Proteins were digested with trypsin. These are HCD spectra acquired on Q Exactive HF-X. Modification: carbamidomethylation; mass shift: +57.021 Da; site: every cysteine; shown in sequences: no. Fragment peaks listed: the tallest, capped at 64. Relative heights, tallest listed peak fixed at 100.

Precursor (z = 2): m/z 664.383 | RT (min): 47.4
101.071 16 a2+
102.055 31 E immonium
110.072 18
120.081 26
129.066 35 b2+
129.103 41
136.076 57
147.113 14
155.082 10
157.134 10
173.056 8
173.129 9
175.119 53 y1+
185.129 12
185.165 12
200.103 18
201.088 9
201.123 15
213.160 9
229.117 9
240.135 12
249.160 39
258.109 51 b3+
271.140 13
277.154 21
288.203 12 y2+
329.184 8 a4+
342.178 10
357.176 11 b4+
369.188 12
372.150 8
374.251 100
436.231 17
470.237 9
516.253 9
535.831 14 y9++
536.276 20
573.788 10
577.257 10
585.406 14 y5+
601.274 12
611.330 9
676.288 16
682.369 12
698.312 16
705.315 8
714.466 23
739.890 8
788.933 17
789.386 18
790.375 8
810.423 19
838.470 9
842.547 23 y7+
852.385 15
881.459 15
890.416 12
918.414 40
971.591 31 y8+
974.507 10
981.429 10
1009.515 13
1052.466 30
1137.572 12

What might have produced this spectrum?
GAEVEKEALLLR
How sure: 99%
Probable second peptide in the scan: YLAEFQSAEDR, charge 2, m/z 664.81; its peaks: 277.154 is b2+, 577.257 is y5+, 705.315 is y6+, 852.385 is y7+, 981.429 is y8+, 1052.466 is y9+